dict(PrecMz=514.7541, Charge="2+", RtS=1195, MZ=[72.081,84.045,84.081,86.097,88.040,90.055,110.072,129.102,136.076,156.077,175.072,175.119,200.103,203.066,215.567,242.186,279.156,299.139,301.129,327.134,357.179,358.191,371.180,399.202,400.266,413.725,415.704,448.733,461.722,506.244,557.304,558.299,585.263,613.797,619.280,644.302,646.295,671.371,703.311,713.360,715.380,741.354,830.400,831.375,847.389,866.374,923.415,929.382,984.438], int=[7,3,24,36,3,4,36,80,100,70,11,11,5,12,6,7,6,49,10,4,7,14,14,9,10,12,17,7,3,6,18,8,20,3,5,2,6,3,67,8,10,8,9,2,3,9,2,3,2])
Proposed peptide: SDLKADSGVH
Estimated probability: 99%
PTMs: none | Molecular formula: C42H69N13O17 | Calculated monoisotopic mass: 1027.4934 Da | Backbone bonds with an ion: 5 of 9 | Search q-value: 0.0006 | Organism: Mus musculus | Observed mass: 1027.494 Da | Stretches of unproven order: S1-D2, A5-D6, S7-V9
Peaks accounted for: {"y1+ +H": 156.077, "y4+ +SGV": 399.202, "y6+ +AD": 585.263, "y7+ +K": 713.360, "y7++": 357.179, "y8++ +L": 413.725, "b2+ +SD": 203.066, "a2+": 175.072, "parent-NH3++": 506.244, "imm V": 72.081, "imm K-NH3": 84.081, "imm L/I": 86.097, "imm D": 88.040, "imm H": 110.072}

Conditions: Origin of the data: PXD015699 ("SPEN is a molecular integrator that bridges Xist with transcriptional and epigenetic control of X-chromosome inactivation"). The origin of the sample is Mus musculus. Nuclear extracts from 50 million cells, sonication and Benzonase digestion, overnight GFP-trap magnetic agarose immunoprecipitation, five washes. Sample conditions: material: nuclear extract; extract: GFP-trap immunoprecipitate. Protease for the digest: trypsin. Note that the data were acquired on Q Exactive HF-X with HCD fragmentation.